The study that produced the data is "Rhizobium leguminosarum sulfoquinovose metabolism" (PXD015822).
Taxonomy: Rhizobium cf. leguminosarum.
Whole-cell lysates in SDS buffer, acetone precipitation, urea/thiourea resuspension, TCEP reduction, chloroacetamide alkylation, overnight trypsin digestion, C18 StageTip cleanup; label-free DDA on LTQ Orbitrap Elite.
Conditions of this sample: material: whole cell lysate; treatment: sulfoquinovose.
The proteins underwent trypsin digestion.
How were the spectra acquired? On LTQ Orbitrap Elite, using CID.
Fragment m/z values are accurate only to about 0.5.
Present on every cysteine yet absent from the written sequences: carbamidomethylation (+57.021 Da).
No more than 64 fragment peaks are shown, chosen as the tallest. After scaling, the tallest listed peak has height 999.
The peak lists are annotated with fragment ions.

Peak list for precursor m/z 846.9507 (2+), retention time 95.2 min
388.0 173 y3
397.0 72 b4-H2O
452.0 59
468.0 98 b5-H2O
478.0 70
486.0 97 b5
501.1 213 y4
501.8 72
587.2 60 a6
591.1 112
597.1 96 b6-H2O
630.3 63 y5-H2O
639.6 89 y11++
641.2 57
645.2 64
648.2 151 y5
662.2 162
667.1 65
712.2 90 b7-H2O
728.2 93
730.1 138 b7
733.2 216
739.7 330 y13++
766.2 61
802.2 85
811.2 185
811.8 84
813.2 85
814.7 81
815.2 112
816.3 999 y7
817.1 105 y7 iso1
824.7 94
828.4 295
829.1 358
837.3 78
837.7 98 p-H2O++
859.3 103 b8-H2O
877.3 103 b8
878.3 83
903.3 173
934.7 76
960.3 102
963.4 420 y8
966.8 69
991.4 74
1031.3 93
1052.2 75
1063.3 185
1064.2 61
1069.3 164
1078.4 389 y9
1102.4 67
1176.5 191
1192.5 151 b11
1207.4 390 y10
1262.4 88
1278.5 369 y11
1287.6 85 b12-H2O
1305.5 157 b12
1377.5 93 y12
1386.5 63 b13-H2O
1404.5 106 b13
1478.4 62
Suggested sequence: TITVAEDFPAFIVNR
Conf.: high
Modified residues: none
Elemental formula: C78H121N19O23
Theoretical neutral mass: 1691.8883 Da
Mass error: -0.8 ppm
Backbone bonds with an ion: 11 of 14